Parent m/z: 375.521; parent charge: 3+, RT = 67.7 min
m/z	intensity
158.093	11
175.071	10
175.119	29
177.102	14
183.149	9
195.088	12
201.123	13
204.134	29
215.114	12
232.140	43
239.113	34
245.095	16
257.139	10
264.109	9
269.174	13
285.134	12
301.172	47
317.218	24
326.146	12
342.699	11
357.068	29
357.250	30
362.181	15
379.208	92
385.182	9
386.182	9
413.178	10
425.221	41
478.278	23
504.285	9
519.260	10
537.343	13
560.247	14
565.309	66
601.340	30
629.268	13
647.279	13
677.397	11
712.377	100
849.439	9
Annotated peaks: 175.12 -> y1, 232.14 -> y2, 379.21 -> y3, 478.28 -> y4, 565.31 -> y5, 712.38 -> y6, 849.44 -> y7, 425.22 -> y7 2+, 519.26 -> y9 2+, 175.07 -> b2, 413.18 -> b4, 560.25 -> b5, 647.28 -> b6, 158.09 -> y1-NH3, 215.11 -> y2-NH3, 362.18 -> y3-NH3, 629.27 -> b6-H2O, 385.18 -> a4, 239.11 -> int TH, 257.14 -> int HF-CO, 285.13 -> int HF, 326.15 -> int STH, 386.18 -> int THF
Likeliest peptide: SSTHFSVFGR [near certain]
Monoisotopic mass: 1123.5411 Da | Intensity explained: 65% | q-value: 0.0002 | Termini: one end was not made by the enzyme | Stretches of unproven order: none

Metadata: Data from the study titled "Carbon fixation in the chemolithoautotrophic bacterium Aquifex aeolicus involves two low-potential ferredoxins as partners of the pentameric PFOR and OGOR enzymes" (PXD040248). The biological material was derived from Aquifex aeolicus. Proteins were subjected to digestion with trypsin. Instrument and fragmentation method: Q Exactive, HCD.